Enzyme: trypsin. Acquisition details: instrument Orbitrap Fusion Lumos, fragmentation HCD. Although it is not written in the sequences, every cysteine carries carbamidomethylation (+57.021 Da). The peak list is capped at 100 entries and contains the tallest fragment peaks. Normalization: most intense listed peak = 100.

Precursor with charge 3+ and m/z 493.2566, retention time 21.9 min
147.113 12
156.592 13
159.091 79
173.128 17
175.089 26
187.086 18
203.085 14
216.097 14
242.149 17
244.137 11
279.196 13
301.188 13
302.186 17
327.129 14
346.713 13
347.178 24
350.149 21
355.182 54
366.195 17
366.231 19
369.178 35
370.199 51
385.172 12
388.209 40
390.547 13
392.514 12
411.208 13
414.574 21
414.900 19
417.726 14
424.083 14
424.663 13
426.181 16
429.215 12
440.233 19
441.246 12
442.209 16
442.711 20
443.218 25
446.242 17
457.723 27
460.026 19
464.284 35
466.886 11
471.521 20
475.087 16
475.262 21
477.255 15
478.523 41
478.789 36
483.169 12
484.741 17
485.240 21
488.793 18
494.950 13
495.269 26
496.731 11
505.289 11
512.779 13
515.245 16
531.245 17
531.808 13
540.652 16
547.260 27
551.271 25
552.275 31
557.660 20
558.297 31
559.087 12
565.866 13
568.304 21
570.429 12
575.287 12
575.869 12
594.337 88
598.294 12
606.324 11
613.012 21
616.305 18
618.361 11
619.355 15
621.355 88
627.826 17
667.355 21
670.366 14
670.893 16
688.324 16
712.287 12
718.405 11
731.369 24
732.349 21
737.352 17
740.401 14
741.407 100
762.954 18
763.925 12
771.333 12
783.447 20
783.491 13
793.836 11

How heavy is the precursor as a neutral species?
Evaluating 3 × (m/z − 1.00728) gives 1476.748 Da.

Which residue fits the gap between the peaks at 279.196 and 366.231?
Measured gap 87.035 versus residue mass 87.032: a match to serine (S).

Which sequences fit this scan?
- HLHYWFVESQK[Label:2H(4)]	0.99

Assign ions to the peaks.
741.407 -> y_6, 594.337 -> y_5, 159.091 -> imm W, 370.199 -> b_3-H2O, 388.209 -> b_3, 369.178 -> b_5(2+), 495.269 -> y_4, 551.271 -> b_4, 442.711 -> b_6(2+), 366.231 -> y_3, 737.352 -> b_5, 477.255 -> y_4-H2O, 279.196 -> y_2

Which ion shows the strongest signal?
The identity of the m/z 741.407 peak is y_6: the last 6 residues (FVESQK), charge 1+.

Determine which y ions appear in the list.
y2, y3, y4, y5 and y6.

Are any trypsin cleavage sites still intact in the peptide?
Missed sites: 0.